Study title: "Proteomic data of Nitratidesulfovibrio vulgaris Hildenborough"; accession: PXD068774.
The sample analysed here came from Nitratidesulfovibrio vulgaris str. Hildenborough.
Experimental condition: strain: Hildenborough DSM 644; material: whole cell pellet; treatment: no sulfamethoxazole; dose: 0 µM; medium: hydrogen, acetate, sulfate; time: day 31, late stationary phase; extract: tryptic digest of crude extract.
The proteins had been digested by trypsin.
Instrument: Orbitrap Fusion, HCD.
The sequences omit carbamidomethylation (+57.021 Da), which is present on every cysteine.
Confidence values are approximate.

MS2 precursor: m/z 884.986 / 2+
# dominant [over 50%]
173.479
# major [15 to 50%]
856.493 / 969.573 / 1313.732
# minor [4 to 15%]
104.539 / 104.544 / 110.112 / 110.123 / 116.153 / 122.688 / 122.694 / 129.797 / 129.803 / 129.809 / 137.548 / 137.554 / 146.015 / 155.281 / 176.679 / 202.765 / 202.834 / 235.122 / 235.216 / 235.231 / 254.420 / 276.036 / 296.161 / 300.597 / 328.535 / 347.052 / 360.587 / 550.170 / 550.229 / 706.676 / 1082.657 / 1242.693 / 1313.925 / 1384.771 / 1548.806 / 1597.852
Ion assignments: 856.493: y8+ | 969.573: y9+ | 1082.657: y10+ | 1242.693: y11+ | 1313.732: y12+ | 1384.771: y13+ | 296.161: b3-H2O+
Assignment: EIAAAACILPLAAVTER (confidence 90%)
PTMs: only the fixed ones; Molecular formula: C77H133N21O24S; Calculated monoisotopic mass: 1767.9553 Da; Source protein: Diadenylate cyclase (dacA, Q72CK3); Location: 174-190; Organism: Nitratidesulfovibrio vulgaris; Order not fixed by the main ion series: E1-A4, P10-R17